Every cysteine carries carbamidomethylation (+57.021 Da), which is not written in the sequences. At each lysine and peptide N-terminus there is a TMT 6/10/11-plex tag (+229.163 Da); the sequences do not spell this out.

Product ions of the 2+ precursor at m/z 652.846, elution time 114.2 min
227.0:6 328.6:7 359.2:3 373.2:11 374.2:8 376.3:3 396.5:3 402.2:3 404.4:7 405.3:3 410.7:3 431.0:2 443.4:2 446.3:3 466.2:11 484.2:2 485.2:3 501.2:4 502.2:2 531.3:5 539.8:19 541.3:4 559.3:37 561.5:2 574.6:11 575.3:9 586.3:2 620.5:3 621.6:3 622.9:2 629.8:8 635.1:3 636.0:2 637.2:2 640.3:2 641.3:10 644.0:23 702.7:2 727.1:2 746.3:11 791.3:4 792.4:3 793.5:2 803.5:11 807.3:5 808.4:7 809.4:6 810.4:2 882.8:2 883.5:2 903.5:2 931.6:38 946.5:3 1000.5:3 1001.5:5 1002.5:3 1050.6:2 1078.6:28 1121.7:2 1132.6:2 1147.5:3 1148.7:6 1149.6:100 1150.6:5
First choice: ESLPFQFAH
Match confidence: secure
Modified residues: only the fixed ones; Molecular formula: C59[13C]4H90N13[15N]O16; Calculated mass: 1303.6764 Da; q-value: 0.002; Protein match: 3'-5' RNA helicase YTHDC2 (YTHDC2, Q9H6S0); Location: 1377-1385; Organism: Homo sapiens; Measured neutral mass: 1303.677 Da; Order taken from the database: P4-F5
Peak annotations: y2 at 227.0; b1 at 359.2; y3 at 374.2; b2 at 446.3; y4-H2O at 484.2; y4-NH3 at 485.2; a3 at 531.3; b3-H2O at 541.3; b3 at 559.3; p-H2O²⁺ at 644.0; y6 at 746.3; b5 at 803.5; a6 at 903.5; b6 at 931.6; y8 at 946.5; a7 at 1050.6; b7 at 1078.6; b8-NH3 at 1132.6; b8 at 1149.6; b8 M+1 at 1150.6

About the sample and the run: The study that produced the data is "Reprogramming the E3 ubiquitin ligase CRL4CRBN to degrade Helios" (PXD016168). Sample origin: Homo sapiens. Recorded for this sample: run type: fraction series; strain: Jurkat; material: cells; health: T-cell acute lymphoblastic leukemia cell line; time: 4 hours; tmt channels: vehicle (DMSO) x3, ALV1 1 µM, ALV2 1 µM; fraction: 1. Cleavage enzyme: trypsin. Mass spectrometer Orbitrap Fusion Lumos, fragmentation CID. Fragment tolerance: 0.5 m/z.